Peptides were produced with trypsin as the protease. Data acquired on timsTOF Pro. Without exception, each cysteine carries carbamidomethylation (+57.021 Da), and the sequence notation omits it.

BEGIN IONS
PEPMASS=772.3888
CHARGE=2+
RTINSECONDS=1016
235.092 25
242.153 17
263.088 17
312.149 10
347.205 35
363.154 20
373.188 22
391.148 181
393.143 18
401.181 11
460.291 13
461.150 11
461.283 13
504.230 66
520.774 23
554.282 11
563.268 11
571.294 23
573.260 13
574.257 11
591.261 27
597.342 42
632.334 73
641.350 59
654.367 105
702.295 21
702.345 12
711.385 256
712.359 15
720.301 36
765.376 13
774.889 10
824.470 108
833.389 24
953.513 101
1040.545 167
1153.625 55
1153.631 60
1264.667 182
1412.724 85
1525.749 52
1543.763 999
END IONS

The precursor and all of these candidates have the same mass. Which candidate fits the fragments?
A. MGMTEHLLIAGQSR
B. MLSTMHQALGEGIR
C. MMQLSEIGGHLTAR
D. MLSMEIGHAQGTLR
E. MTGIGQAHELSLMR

Select C (MMQLSEIGGHLTAR).

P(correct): 99%
Labelled peaks: 347.205 is y3, 460.291 is y4, 597.342 is y5, 654.367 is y6, 711.385 is y7, 824.470 is y8, 953.513 is y9, 1040.545 is y10, 520.774 is y10++, 1153.631 is y11, 641.350 is y12++, 1412.724 is y13, 263.088 is b2, 391.148 is b3, 504.230 is b4, 591.261 is b5, 720.301 is b6, 833.389 is b7, 1264.667 is y12-NH3, 632.334 is y12-H2O++, 573.260 is b5-H2O, 702.295 is b6-H2O, 235.092 is a2, 363.154 is a3, 563.268 is a5, 1543.763 is precursor, 373.188 is int MQL